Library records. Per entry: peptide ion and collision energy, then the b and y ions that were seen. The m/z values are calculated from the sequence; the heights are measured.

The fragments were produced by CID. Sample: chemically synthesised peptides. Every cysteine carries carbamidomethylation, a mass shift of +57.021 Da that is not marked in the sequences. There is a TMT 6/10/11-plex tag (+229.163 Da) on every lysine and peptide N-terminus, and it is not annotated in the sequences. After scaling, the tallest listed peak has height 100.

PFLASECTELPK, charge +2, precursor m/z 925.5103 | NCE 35
473.328 100 y2
1377.692 69 b10
1264.608 61 b9
587.375 37 b3
474.291 35 b2
658.413 31 b4
1263.645 31 y9
1192.608 30 y8
586.413 25 y3
874.487 24 b6
376.276 21 y1
976.534 18 y6
745.445 14 b5
1105.576 12 y7
816.503 11 y5
1034.518 11 b7
1376.729 11 y10
715.455 8 y4
1135.566 6 b8
1474.745 3 b11
762.402 2 y11²⁺
1523.798 2 y11

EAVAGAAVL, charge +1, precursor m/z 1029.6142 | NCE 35
898.520 100 b8
799.451 87 b7
728.414 46 b6
529.318 21 b3
600.355 19 b4
657.377 18 b5
430.250 11 b2
359.213 5 b1
501.303 4 y6

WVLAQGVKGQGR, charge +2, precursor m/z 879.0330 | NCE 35
1129.664 100 y9
1242.748 100 y10
416.250 89 b1
515.318 89 b2
1341.816 89 y11
628.402 67 b3
699.439 67 b4
930.568 67 y7
827.498 56 b5
1058.627 56 y8
671.412 44 y11²⁺
417.220 33 y4
774.478 33 y5
791.977 33 b11²⁺
763.466 22 b10²⁺
983.588 22 b7
1340.845 22 b8
565.336 11 y9²⁺
1582.947 11 b11

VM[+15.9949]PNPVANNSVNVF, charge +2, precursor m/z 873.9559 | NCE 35
883.491 100 b6
954.528 100 b7
793.384 75 y7
1368.714 75 b11
687.370 50 b4
864.421 50 y8
1068.571 50 b8
1182.614 25 b9

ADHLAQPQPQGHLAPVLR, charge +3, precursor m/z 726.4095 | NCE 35
544.322 100 y10²⁺
865.473 95 b6
656.878 92 y12²⁺
1087.637 78 y10
545.796 39 b8²⁺
847.452 37 b14²⁺
433.240 36 b6²⁺
1090.584 35 b8
737.414 30 b5
881.497 28 y16²⁺
555.361 27 y5
553.293 26 b3
811.934 26 b13²⁺
484.324 25 y4
416.234 24 b2
658.351 24 b10²⁺
668.445 22 y6
755.392 19 b12²⁺
862.526 19 y8
666.377 18 b4
369.211 17 b5²⁺
1312.748 17 y12
333.692 14 b4²⁺
1002.055 13 b17²⁺
805.504 12 y7
812.968 10 y15²⁺
686.862 8 b11²⁺
756.426 8 y14²⁺
277.150 6 b3²⁺
481.766 5 b7²⁺
945.513 5 b16²⁺
403.256 4 y7²⁺
431.767 4 y8²⁺
990.584 4 y9
301.207 3 b1
594.322 3 b9²⁺
495.796 2 y9²⁺
895.979 2 b15²⁺
939.011 2 y17²⁺
1215.696 2 y11
1315.696 2 b10
288.203 1 y2
608.352 1 y11²⁺
962.526 1 b7

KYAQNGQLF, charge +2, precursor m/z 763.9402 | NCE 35
624.859 100 b7²⁺
681.401 48 b8²⁺
532.319 9 b5²⁺
560.829 9 b6²⁺
587.428 5 b1
949.587 5 b4
475.297 4 b4²⁺
821.529 3 b3
750.491 2 b2
1063.630 2 b5
1120.651 2 b6
1248.710 2 b7

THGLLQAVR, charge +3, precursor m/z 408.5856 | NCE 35
473.283 100 y4
319.695 89 b4²⁺
586.367 78 y5
263.153 62 b3²⁺
345.224 44 y3
525.298 43 b3
376.237 40 b5²⁺
440.266 38 b6²⁺
638.382 31 b4
468.277 27 b2
234.642 26 b2²⁺
475.785 24 b7²⁺
293.687 19 y5²⁺
274.187 10 y2
175.119 9 y1
756.473 9 y7
699.451 7 y6
751.466 7 b5
237.145 3 y4²⁺
331.218 3 b1
378.740 3 y7²⁺
350.229 2 y6²⁺

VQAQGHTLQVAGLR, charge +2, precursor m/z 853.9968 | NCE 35
1051.601 100 y10
1378.755 93 y13
1250.696 73 y12
457.297 71 b2
656.393 67 b4
1179.659 61 y11
596.835 57 b9²⁺
329.239 47 b1
710.399 47 b12²⁺
994.579 44 y9
528.334 40 b3
646.370 37 b10²⁺
713.414 37 b5
681.888 35 b11²⁺
756.473 33 y7
1532.875 31 b13
857.520 26 y8
416.262 25 y4
643.389 25 y6
1192.664 24 b9
951.521 22 b7
1291.732 22 b10
1362.769 22 b11
515.330 20 y5
476.264 17 b7²⁺
1064.605 17 b8
766.941 15 b13²⁺
532.806 13 b8²⁺
345.224 11 y3
689.881 9 y13²⁺
429.264 8 y8²⁺
1419.791 7 b12
625.852 5 y12²⁺
288.203 2 y2
590.333 2 y11²⁺
497.793 1 y9²⁺
526.304 1 y10²⁺

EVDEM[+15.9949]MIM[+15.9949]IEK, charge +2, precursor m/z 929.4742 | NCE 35
573.308 100 b3
376.276 60 y1
702.351 45 b4
1285.640 45 y8
505.318 26 y2
878.522 25 y5
1093.511 25 b7
359.213 19 b1
1482.673 19 b10
458.281 17 b2
618.402 17 y3
980.427 17 b6
700.837 15 y9²⁺
765.438 13 y4
1156.598 13 y7
1400.667 13 y9
849.386 11 b5
1240.546 9 b8
1353.630 9 b9
1499.736 8 y10
643.324 6 y8²⁺
750.371 6 y10²⁺

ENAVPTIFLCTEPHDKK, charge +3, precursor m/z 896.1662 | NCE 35
1022.569 100 y13²⁺
541.840 90 y5²⁺
643.361 78 b4
1082.672 58 y5
367.270 49 y2²⁺
733.534 35 y2
544.293 34 b3
977.483 26 b15²⁺
1604.819 22 b12
954.546 19 b7
1156.111 16 b16²⁺
793.442 13 y9²⁺
866.976 13 y10²⁺
376.276 12 y1
1953.958 12 b15
473.256 11 b2
1101.614 11 b8
841.462 10 b6
848.561 10 y3
1214.698 10 b9
1312.763 10 y7
736.900 9 y8²⁺
1472.793 9 y8
656.885 8 y7²⁺
985.620 8 y4
1107.621 8 y15²⁺
1164.643 8 y16²⁺
359.213 7 b1
1072.103 7 y14²⁺
1211.715 7 y6
606.361 6 y6²⁺
740.414 5 b5
424.784 4 y3²⁺
1374.729 4 b10
493.313 3 y4²⁺
1585.877 3 y9
919.969 2 b14²⁺
974.042 2 y12²⁺
1732.946 2 y10
923.518 1 y11²⁺
1475.777 1 b11

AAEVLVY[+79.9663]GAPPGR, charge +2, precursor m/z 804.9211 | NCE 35
1183.596 100 b9
426.246 88 y4
501.287 56 b3
600.355 54 b4
713.440 52 b5
1009.487 50 y9
1108.555 33 y10
896.403 24 y8
1112.559 22 b8
812.508 18 b6
554.305 17 y6
301.207 16 b1
797.334 16 y7
1055.538 15 b7
1308.635 15 y12
372.244 14 b2
329.193 7 y3
1434.723 7 b12
497.283 6 y5
1237.598 6 y11
1280.649 4 b10
505.247 2 y9²⁺
619.302 1 y11²⁺
654.821 1 y12²⁺

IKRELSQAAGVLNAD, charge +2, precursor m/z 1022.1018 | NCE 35
920.064 100 b13²⁺
955.583 71 b14²⁺
806.501 66 b11²⁺
756.967 55 b10²⁺
863.043 32 b12²⁺
728.456 22 b9²⁺
692.937 17 b8²⁺
657.419 14 b7²⁺
985.656 14 b4
1313.831 9 b7
945.464 8 y10
1098.740 6 b5
1384.868 6 b8
856.613 5 b3
1455.905 5 b9
850.978 4 y14²⁺
700.512 3 b2
1185.772 3 b6
1343.691 3 y13
1611.995 3 b11
343.254 2 b1
672.349 2 y13²⁺
730.373 2 y8
858.432 2 y9
1700.949 2 y14
659.336 1 y7
1512.926 1 b10
1725.079 1 b12

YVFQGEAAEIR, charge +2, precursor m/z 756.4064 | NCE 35
1224.610 100 b9
1020.511 56 y9
288.203 49 y2
953.493 46 b6
1119.579 45 y10
559.320 43 y5
393.234 37 b1
492.302 35 b2
639.370 31 b3
767.429 26 b4
745.384 23 y7
1337.694 23 b10
1095.567 21 b8
1024.530 19 b7
873.442 17 y8
560.293 11 y10²⁺
824.450 8 b5
488.283 6 y4
688.362 6 y6
417.246 3 y3
344.685 2 y6²⁺
510.759 2 y9²⁺
373.196 1 y7²⁺
437.225 1 y8²⁺